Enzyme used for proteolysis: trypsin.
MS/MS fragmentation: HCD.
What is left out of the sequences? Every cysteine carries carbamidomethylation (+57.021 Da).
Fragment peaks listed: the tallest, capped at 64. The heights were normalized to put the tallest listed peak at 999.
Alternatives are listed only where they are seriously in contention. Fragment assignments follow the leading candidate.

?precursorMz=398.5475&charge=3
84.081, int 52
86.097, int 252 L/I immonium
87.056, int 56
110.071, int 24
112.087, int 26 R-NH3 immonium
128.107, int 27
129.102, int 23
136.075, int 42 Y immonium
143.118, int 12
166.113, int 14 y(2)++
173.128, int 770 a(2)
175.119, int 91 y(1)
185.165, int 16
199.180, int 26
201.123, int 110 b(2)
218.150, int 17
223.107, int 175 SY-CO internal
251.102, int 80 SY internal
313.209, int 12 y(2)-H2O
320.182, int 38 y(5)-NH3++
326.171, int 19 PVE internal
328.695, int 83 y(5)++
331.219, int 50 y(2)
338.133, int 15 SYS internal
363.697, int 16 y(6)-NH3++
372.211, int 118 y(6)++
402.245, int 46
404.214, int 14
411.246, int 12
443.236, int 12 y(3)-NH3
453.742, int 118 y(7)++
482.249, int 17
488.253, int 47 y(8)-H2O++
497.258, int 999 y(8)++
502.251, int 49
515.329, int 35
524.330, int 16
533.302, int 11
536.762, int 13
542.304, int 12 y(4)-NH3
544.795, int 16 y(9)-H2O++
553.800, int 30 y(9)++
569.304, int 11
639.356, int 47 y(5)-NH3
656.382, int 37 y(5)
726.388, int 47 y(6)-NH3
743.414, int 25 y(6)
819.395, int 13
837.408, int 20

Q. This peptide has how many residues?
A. Number of residues: 10.

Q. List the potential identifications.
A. SLSYSPVERR
Match probability: 0.99
Alternatives: none